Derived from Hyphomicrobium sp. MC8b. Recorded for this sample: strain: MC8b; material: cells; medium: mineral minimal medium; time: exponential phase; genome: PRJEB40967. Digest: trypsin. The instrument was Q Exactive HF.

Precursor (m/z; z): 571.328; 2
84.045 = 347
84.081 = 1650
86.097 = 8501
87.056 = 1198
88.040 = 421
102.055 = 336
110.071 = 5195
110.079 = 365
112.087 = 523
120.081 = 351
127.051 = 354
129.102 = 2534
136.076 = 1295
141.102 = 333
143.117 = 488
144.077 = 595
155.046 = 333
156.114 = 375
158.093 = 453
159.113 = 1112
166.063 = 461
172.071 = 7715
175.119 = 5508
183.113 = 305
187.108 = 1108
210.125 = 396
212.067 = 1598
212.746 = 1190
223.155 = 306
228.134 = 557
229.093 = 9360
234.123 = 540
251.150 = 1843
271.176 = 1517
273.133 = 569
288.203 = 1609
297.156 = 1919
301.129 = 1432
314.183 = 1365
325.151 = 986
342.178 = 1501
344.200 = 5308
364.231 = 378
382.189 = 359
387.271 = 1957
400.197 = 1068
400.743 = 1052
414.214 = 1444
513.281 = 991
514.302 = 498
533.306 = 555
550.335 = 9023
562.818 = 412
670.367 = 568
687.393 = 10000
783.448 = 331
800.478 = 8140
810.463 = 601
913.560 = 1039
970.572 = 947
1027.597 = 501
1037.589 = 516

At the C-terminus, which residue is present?
R (arginine).

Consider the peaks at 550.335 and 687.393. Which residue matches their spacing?
The residue matching the gap of 137.058 is histidine (H), residue mass 137.059.

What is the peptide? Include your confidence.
{"NGGILHYVLR": "very high, 99%"}

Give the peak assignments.
175.119 (y1), 288.203 (y2), 387.271 (y3), 550.335 (y4), 687.393 (y5), 344.200 (y5++), 800.478 (y6), 400.743 (y6++), 913.560 (y7), 1027.597 (y9), 514.302 (y9++), 172.071 (b2), 229.093 (b3), 342.178 (b4), 158.093 (y1-NH3), 271.176 (y2-NH3), 533.306 (y4-NH3), 670.367 (y5-NH3), 783.448 (y6-NH3), 155.046 (b2-NH3), 212.067 (b3-NH3), 325.151 (b4-NH3), 87.056 (a1), 144.077 (a2), 314.183 (a4), 562.818 (parent-NH3++), 223.155 (int LH-CO), 228.134 (int GGI), 251.150 (int LH), 273.133 (int HY-CO), 301.129 (int HY), 364.231 (int ILH), 400.197 (int HYV), 414.214 (int LHY), 513.281 (int LHYV), 86.097 (imm L/I), 110.071 (imm H), 112.087 (imm R-NH3), 136.076 (imm Y)

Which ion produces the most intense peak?
m/z 687.393 corresponds to y5, i.e. the last 5 residues (HYVLR), charge 1+.

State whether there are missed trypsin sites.
Missed cleavages: none.

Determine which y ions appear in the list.
y1, y2, y3, y4, y5, y6, y7 and y9.

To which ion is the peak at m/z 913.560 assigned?
m/z 913.560: y7, the last 7 residues (ILHYVLR), charge 1+.